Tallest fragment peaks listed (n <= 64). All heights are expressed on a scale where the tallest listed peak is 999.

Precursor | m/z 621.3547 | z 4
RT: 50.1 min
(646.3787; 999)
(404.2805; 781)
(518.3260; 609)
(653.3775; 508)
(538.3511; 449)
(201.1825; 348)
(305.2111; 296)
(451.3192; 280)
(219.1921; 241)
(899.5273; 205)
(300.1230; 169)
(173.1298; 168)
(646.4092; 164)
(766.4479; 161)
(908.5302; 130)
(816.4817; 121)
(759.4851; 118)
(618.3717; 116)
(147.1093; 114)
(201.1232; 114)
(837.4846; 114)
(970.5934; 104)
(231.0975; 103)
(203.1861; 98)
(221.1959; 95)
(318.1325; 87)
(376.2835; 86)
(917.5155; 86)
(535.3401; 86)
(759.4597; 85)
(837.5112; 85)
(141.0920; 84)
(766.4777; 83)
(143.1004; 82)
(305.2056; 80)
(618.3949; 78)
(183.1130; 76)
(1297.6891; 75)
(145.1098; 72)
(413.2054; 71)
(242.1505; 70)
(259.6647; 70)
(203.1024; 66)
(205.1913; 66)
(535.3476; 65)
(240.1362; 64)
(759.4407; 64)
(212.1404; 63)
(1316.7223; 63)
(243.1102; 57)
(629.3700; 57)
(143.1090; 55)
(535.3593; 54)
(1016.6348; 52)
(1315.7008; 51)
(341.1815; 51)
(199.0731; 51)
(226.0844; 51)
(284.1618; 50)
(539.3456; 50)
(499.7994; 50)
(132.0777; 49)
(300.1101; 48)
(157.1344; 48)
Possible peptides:
  [+304.2054]-VNQIGTVTESIQAALDSK[+304.2054], probability 99%
Mods: an iTRAQ 8-plex tag on the N-terminus and an iTRAQ 8-plex tag on K18; Formula: C93[13C]14H184N28[15N]2O36; Precursor neutral mass: 2481.390 Da
Fragment matches: b3 (646.3787), b1 (404.2805), b2 (518.3260), y3 (653.3775), y2 (538.3511), intact tag (305.2111), y1 (451.3192), b6-H2O (899.5273), internal-TV-CO (173.1298), y4 (766.4479), y6 (908.5302), b5 (816.4817), internal-TV (201.1232), internal-TE (231.0975), a1 (376.2835), b4 (759.4597), y5 (837.5112), a3 (618.3949), internal-TV-H2O (183.1130), internal-QI (242.1505), internal-TE-CO (203.1024), b10-NH3 (1316.7223), internal-NQ (243.1102), b10-H2O (1315.7008)

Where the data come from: Taxon: Arachis hypogaea. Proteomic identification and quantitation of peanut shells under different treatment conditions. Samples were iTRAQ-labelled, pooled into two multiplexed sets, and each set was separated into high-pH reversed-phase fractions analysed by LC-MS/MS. Recorded for this sample: run type: fraction series; material: shell; extract: high-pH reversed-phase peptide fraction; itraq channels: mixed treatment conditions. The sample was digested using trypsin. For these measurements the instrument was TripleTOF 5600.